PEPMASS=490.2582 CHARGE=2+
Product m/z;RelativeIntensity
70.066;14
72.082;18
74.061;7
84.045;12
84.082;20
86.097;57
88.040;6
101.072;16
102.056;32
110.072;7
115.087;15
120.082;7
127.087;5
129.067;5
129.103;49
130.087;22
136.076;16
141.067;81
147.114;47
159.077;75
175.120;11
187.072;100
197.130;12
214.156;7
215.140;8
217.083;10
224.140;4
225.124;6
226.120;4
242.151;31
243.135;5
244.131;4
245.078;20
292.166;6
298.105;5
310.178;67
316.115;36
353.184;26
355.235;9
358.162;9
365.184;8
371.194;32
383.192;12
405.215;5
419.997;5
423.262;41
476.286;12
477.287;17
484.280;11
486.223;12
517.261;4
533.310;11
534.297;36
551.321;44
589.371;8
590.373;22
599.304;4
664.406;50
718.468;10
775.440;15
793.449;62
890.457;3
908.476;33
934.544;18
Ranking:
1. ADEIQIYK (confidence 99%)
Modifications: none | Chemical formula: C44H70N10O15 | Precursor mass error: -0.4 ppm | Bond coverage: 7 of 7 | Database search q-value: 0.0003 | Precursor neutral mass: 978.502 Da
Peaks accounted for:
84.045 → imm E-H2O
84.082 → imm K-NH3
86.097 → imm L/I
88.040 → imm D
101.072 → imm Q
102.056 → imm E
129.103 → y1-H2O+
130.087 → y1-NH3+
136.076 → imm Y
147.114 → y1+
159.077 → a2+
187.072 → b2+
214.156 → IQ-CO internal
215.140 → EI-CO internal
217.083 → DE-CO internal
225.124 → EI-H2O internal
242.151 → IQ internal
243.135 → EI internal
245.078 → DE internal
292.166 → y2-H2O+
298.105 → b3-H2O+
310.178 → y2+
316.115 → b3+
353.184 → EIQ-H2O internal
355.235 → IQI internal
358.162 → DEI internal
371.194 → EIQ internal
405.215 → QIY internal
423.262 → y3+
484.280 → EIQI internal
486.223 → DEIQ internal
533.310 → y4-H2O+
534.297 → y4-NH3+
551.321 → y4+
664.406 → y5+
775.440 → y6-H2O+
793.449 → y6+
908.476 → y7+

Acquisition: Sampled organism(s): Enterobacter cloacae. Recorded for this sample: strain: ATCC 23355; material: cell lysate; extract: streptavidin enrichment of click-labelled proteins. Digestion: trypsin. MS/MS acquired on Q Exactive Plus. Peaks come from MaxQuant's processed lists, in which most multiply charged fragments are given as 1+.